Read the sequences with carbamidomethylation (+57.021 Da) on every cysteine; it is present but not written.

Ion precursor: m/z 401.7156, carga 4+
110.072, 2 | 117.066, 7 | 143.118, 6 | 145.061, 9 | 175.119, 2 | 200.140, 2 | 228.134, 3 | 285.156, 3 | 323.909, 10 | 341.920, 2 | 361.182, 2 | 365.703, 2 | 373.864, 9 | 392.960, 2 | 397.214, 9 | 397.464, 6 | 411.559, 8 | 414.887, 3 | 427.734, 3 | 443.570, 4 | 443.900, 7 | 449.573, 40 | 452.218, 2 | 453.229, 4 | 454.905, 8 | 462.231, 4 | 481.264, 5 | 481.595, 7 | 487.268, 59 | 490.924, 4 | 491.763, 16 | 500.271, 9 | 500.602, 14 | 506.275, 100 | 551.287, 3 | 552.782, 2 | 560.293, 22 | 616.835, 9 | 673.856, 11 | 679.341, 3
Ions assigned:
  175.119 y1 +R
  361.182 y3 +GE
  462.231 y4 +T
  427.734 y7^2 +RVH
  491.763 y8^2 +Q
  560.293 y9^2 +H
  373.864 y9^3
  616.835 y10^2 +L
  411.559 y10^3
  673.856 y11^2 +N
  449.573 y11^3
  487.268 y12^3 +L
  365.703 y12^4
  506.275 y13^3 +G
  145.061 b2 +SG
  551.287 y9-H2O^2
  117.066 a2
  397.214 precursor-H2O^4
  397.464 precursor-NH3^4
  200.140 internal LN-CO
  228.134 internal LN
  285.156 internal GLN
  110.072 immonium H
Top candidate: SGLNLHQRVHTGER (99%)
Mods: none
Molecular formula: C66H110N26O21
Mass error: -0.4 ppm
Intensity explained: 78%
Precursor neutral mass: 1602.833 Da

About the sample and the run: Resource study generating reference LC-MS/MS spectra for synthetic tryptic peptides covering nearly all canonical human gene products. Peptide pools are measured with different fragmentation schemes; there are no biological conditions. Conditions of this sample: run type: standard. For these spectra the fragmentation method was HCD. Material: synthetic peptides.